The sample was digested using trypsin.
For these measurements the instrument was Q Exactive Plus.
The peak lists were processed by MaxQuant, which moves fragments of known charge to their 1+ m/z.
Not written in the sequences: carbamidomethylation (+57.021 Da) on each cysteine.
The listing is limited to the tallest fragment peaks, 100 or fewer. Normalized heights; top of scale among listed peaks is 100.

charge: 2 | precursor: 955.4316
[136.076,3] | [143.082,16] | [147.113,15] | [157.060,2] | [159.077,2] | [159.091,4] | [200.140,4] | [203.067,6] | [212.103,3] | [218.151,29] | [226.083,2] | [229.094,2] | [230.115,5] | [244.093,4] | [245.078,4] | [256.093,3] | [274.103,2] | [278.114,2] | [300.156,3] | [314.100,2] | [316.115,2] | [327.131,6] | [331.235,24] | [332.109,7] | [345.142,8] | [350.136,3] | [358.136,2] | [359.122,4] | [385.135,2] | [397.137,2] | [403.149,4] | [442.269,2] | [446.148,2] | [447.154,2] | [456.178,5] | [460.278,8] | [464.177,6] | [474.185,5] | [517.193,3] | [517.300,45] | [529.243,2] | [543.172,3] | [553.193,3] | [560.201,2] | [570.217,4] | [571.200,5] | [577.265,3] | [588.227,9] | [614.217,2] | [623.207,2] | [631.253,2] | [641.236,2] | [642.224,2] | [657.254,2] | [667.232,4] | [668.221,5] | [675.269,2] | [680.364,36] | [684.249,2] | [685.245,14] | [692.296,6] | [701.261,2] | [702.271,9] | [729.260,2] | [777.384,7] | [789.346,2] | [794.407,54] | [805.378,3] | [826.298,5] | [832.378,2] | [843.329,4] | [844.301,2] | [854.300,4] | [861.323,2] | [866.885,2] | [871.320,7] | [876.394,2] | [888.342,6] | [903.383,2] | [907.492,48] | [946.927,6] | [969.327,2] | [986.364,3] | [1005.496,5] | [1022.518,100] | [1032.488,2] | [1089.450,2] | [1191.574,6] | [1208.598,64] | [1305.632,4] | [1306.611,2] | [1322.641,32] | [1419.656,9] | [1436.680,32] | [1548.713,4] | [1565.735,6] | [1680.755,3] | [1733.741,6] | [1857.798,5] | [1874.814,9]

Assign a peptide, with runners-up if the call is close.
* AASDENNWDLNYGEIAK [99%]

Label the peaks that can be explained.
136.076  immonium Y
143.082  b(2)
147.113  y(1)
159.077  internal-AS
159.091  immonium W
200.140  y(2)-H2O
203.067  internal-SD
212.103  b(3)-H2O
218.151  y(2)
226.083  internal-EN-H2O
229.094  internal-NN
230.115  b(3)
244.093  internal-EN
245.078  internal-DE
256.093  internal-ASD-H2O
274.103  internal-ASD
278.114  internal-NY
300.156  internal-GEI
314.100  internal-SDE-H2O
327.131  b(4)-H2O
331.235  y(3)
332.109  internal-SDE
345.142  b(4)
350.136  internal-YGE
358.136  internal-ENN
359.122  internal-DEN
403.149  internal-ASDE
442.269  y(4)-H2O
446.148  internal-SDEN
456.178  b(5)-H2O
460.278  y(4)
464.177  internal-NYGE
474.185  b(5)
517.300  y(5)
529.243  internal-NWDL
570.217  b(6)-H2O
571.200  b(6)-NH3
588.227  b(6)
680.364  y(6)
685.245  b(7)-NH3
702.271  b(7)
777.384  y(7)-NH3
794.407  y(7)
871.320  b(8)-NH3
907.492  y(8)
946.927  precursor-NH3(2+)
1005.496  y(9)-NH3
1022.518  y(9)
1191.574  y(10)-NH3
1208.598  y(10)
1322.641  y(11)
1419.656  y(12)-NH3
1436.680  y(12)
1548.713  y(13)-NH3
1565.735  y(13)
1680.755  y(14)